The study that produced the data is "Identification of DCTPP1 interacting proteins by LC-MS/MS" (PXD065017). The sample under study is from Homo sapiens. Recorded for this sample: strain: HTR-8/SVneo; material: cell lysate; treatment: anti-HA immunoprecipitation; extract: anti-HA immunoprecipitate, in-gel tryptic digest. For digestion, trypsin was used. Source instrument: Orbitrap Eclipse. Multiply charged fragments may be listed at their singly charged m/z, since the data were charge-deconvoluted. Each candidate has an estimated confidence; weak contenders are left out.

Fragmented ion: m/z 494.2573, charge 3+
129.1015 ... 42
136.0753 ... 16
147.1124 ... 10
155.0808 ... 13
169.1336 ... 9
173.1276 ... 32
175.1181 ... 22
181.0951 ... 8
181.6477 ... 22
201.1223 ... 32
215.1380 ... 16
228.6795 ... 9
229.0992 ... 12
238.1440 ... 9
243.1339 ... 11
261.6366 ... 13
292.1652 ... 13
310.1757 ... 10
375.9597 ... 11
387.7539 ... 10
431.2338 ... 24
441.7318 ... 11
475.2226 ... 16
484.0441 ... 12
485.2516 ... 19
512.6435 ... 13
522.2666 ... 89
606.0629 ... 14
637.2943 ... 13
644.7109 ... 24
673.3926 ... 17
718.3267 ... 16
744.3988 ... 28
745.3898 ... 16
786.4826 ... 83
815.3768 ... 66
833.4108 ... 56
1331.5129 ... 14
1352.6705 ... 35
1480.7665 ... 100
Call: KPMYKPVDPYSR
ID confidence: 90%
Molecular formula: C68H105N17O18S
Calculated mass: 1479.7544 Da
Error: -2.9 ppm
Matched intensity: 35%
Cleavages seen: 5 of 11
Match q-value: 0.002
Protein match: Double-stranded RNA-binding protein Staufen homolog 1 (STAU1, O95793)
Residues: 87-98
Matched peaks: {"136.08": "imm. Y", "175.12": "y1", "261.64": "y4^2", "522.27": "y4", "637.29": "y5", "833.41": "y7", "1352.67": "y11", "1480.77": "parent"}